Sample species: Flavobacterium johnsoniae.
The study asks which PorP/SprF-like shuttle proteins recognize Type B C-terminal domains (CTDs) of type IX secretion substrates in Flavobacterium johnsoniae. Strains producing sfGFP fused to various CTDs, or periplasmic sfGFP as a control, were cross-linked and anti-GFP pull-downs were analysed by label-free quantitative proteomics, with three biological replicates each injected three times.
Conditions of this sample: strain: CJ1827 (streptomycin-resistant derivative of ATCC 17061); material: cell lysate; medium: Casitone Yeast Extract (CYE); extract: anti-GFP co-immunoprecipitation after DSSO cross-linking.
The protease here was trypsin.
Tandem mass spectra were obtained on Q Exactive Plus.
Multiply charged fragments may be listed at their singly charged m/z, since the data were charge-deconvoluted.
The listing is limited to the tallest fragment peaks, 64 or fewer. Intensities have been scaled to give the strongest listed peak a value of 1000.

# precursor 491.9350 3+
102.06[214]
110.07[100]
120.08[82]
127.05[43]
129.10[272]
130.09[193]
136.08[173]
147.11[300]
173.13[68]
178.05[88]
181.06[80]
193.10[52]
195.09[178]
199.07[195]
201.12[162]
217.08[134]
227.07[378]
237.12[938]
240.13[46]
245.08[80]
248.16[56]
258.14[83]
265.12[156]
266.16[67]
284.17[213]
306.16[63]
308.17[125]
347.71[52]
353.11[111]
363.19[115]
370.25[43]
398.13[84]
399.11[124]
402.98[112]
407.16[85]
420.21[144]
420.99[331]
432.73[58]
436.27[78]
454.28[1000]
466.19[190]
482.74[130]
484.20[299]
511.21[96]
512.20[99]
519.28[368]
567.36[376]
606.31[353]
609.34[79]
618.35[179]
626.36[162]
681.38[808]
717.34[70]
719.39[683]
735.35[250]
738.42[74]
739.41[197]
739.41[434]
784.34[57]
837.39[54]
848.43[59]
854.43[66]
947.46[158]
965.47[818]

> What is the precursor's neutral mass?
M = (m/z − 1.00728) × 3 = 1472.783 Da.

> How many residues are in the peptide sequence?
Its length is 13 residues.

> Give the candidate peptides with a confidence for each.
KLQQQIESGVSEK (confident)

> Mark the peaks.
imm(E): 102.06
y1-H2O: 129.10
y1-NH3: 130.09
y1: 147.11
y2-H2O: 258.14
y3: 363.19
b3: 370.25
y5: 519.28
y6: 606.31
b5-NH3: 609.34
b5: 626.36
y7-H2O: 717.34
y7: 735.35
y8: 848.43

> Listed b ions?
b3 and b5.

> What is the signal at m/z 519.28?
The ion y5 accounts for m/z 519.28: the last 5 residues (GVSEK), charge 1+.